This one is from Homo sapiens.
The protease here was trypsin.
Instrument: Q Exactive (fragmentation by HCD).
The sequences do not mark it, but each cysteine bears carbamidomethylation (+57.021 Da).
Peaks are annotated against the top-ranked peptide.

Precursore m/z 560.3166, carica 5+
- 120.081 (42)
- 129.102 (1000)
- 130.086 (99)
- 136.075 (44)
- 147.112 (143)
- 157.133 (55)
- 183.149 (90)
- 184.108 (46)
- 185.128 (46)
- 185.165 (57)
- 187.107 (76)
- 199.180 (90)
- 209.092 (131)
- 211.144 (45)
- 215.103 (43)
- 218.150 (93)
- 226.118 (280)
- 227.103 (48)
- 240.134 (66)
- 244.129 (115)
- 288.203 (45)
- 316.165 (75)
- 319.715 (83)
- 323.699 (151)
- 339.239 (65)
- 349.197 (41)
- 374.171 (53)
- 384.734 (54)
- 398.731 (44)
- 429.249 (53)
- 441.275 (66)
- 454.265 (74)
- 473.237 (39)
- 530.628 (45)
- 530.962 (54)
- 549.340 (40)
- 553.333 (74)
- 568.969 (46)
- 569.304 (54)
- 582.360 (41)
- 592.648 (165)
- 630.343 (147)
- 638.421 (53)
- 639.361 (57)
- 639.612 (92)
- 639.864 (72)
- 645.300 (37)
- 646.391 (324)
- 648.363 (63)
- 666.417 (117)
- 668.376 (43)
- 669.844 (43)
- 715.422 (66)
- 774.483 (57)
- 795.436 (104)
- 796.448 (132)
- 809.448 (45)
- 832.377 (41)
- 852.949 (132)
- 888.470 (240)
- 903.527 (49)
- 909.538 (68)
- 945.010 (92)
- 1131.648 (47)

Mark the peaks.
m/z 120.081: imm. F
m/z 129.102: y1-H2O
m/z 130.086: y1-NH3
m/z 147.112: y1
m/z 157.133: IA-CO internal
m/z 183.149: PL-CO internal
m/z 185.128: IA internal
m/z 187.107: DV-CO internal
m/z 211.144: PL internal
m/z 215.103: DV internal
m/z 218.150: y2
m/z 226.118: b2-H2O
m/z 227.103: b2-NH3
m/z 244.129: b2
m/z 316.165: PFA internal
m/z 323.699: y6²⁺
m/z 339.239: KPL internal
m/z 349.197: b6²⁺
m/z 398.731: b7²⁺
m/z 429.249: PFAI internal
m/z 454.265: b4
m/z 530.628: y14³⁺
m/z 530.962: y14³⁺ iso1
m/z 549.340: y5
m/z 553.333: PLKDV internal
m/z 568.969: y15³⁺
m/z 569.304: y15³⁺ iso1
m/z 582.360: b5
m/z 592.648: y16³⁺
m/z 630.343: y17³⁺
m/z 646.391: y6
m/z 666.417: PLKDVI internal
m/z 715.422: y13²⁺
m/z 774.483: y7
m/z 795.436: y14²⁺
m/z 796.448: b7
m/z 852.949: y15²⁺
m/z 888.470: y16²⁺
m/z 903.527: y8
m/z 909.538: b8
m/z 945.010: y17²⁺
m/z 1131.648: y10

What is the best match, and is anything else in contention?
DKPLKDVIIADCGKIEVEKPFAIAK
ID confidence: 0.99

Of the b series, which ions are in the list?
b2, b4, b5, b6, b7 and b8.